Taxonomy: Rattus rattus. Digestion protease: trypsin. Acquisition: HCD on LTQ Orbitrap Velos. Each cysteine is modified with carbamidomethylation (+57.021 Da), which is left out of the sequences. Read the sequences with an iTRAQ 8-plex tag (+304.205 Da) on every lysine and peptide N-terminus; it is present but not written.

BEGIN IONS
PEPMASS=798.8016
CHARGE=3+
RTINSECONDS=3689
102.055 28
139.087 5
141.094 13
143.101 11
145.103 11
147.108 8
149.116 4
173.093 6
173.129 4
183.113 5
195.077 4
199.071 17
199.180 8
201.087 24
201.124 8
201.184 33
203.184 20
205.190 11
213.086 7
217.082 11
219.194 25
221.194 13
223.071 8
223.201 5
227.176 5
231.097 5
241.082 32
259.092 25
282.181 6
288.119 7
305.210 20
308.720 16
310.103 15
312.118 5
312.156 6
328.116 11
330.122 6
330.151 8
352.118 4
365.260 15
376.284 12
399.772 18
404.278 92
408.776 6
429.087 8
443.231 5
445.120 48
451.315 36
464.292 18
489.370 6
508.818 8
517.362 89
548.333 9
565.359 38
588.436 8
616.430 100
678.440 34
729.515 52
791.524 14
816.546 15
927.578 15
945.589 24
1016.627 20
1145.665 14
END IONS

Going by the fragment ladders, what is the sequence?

The neutral mass of the precursor (m/z 798.8016, 3+) is 2393.383 Da.

For the y series, read from the C-terminus and start from water plus a proton (19.018):
y1 451.315: +432.297 = K(+304.21)
y2 565.359: +114.044 = N
y3 678.440: +113.081 = L/I
y4 791.524: +113.084 = L/I
The last y ion falls 1602.87 short of MH+, which corresponds to unidentified residues

The b series goes from the N-terminus, and its starting value is a proton (1.007):
b1 404.278: +403.271 = V with the terminal +304.21
b2 517.362: +113.084 = L/I
b3 616.430: +99.068 = V
b4 729.515: +113.085 = L/I
b5 816.546: +87.031 = S
b6 945.589: +129.043 = E
b7 1016.627: +71.038 = A
b8 1145.665: +129.038 = E

b 1145.665 plus y 791.524 differs from the neutral mass plus two protons by 458.21 = unidentified residues

Sequence with mass gaps: VLVLSEAE[458.21]LLNK. Each L may be isoleucine.

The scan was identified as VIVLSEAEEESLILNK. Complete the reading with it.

The gap of 458.21 is EESL, calculated 458.201.
Its calculated mass is 2393.388 Da, and the precursor gives 2393.383.

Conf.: confident
Fragment ions: 616.43 is b3; 404.28 is b1; 517.36 is b2; 729.52 is b4; 565.36 is y2; 451.32 is y1; 678.44 is y3; 241.08 is int EE-H2O; 102.06 is Imm-E; 259.09 is int EE; 201.09 is int EA; 945.59 is b6; 1016.63 is b7; 305.21 is whole tag; 199.07 is int SE-H2O; 927.58 is b6-H2O; 816.55 is b5; 1145.67 is b8; 791.52 is y4; 376.28 is a1; 217.08 is int SE; 548.33 is y2-NH3; 199.18 is int LI-CO; 588.44 is a3; 201.12 is int LS; 288.12 is int SEA; 489.37 is a2; 173.09 is int EA-CO; 330.12 is int EAE; 183.11 is int LS-H2O; 312.12 is int EAE-H2O; 227.18 is int LI; 231.10 is int EE-CO; 173.13 is int LS-CO